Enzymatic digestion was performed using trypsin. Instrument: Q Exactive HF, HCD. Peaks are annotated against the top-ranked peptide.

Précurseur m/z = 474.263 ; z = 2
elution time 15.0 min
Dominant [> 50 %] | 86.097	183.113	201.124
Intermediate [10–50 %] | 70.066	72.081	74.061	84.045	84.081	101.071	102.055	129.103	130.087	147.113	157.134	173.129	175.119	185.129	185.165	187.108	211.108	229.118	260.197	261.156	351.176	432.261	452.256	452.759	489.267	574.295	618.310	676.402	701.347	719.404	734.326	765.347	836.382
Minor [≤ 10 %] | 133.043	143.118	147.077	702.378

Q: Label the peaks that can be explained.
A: 147.113 y1 +K; 261.156 y2 +N; 432.261 y3 +K(carb); 719.404 y6 +SSL; 229.118 b2 +EV; 129.103 y1-H2O; 130.087 y1-NH3; 702.378 y6-NH3; 211.108 b2-H2O; 102.055 a1; 201.124 a2; 187.108 int. VS; 72.081 V immonium; 84.045 E-H2O immonium; 84.081 K-NH3 immonium; 86.097 L/I immonium

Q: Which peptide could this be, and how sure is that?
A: EVSSLK(carb)NK
Estimated confidence: 90%

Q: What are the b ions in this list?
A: b2.

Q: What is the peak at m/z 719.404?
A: The peak at m/z 719.404 is the ion y6, which here means the last 6 residues (SSLKNK), charge 1+.

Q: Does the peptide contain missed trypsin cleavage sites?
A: No, none.

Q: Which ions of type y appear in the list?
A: y1, y2, y3 and y6.